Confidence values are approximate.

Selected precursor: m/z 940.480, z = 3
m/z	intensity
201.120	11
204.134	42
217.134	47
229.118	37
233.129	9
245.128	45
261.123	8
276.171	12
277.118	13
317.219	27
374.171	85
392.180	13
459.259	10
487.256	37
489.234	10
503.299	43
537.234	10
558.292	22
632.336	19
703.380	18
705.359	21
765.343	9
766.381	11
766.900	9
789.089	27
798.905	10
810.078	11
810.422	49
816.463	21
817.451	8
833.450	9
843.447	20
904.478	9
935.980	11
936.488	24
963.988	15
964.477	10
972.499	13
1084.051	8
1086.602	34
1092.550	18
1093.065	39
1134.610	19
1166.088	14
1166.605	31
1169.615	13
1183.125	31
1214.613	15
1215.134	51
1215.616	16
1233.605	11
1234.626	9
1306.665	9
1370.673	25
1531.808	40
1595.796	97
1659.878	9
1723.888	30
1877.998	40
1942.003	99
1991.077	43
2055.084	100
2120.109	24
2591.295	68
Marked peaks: [(201.120, "a2"), (204.134, "y2"), (217.134, "int. PF-CO"), (229.118, "b2"), (233.129, "int. YP-CO"), (245.128, "int. PF"), (261.123, "int. YP"), (276.171, "int. FK"), (277.118, "int. FE"), (317.219, "y3"), (374.171, "b3-H2O"), (392.180, "b3"), (487.256, "int. PFEI"), (489.234, "b4"), (503.299, "y4"), (537.234, "int. YPFE"), (558.292, "int. PFEIA"), (632.336, "y5"), (703.380, "y6"), (705.359, "int. PFEIAF"), (765.343, "b6"), (816.463, "y7"), (935.980, "y16++"), (936.488, "y16++ M+1"), (1084.051, "y19-NH3++"), (1086.602, "y10"), (1092.550, "y19++"), (1166.088, "y20++"), (1214.613, "y21++"), (1215.616, "y11-H2O"), (1370.673, "y12"), (1595.796, "y14"), (1723.888, "y15"), (1877.998, "y17-CH4SO"), (1942.003, "y17"), (1991.077, "y18-CH4SO"), (2055.084, "y18"), (2591.295, "y22")]
Ranked matches:
1) LDYPFEIAFKPQHM[Oxidation]GNVLAEWLGK (almost certain)
Modifications: oxidation on M14
Calculated monoisotopic mass: 2818.4153 Da
Matched intensity: 71%
Protein's organism: Sordaria macrospora
Neutral mass: 2818.418 Da
Residues whose order the peaks leave open: L1-D2, P11-Q12, H13-M14, G15-V17, G23-K24

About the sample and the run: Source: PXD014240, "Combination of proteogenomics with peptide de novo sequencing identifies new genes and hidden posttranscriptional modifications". Derived from Sordaria macrospora. Conditions of this sample: strain: R19027 (wild type); genotype: wild type; genome: PRJNA391581; material: mycelium; time: 7 days; medium: BMM liquid medium; method: trypsin digestion, pH 8. The protein sample was treated with trypsin for digestion.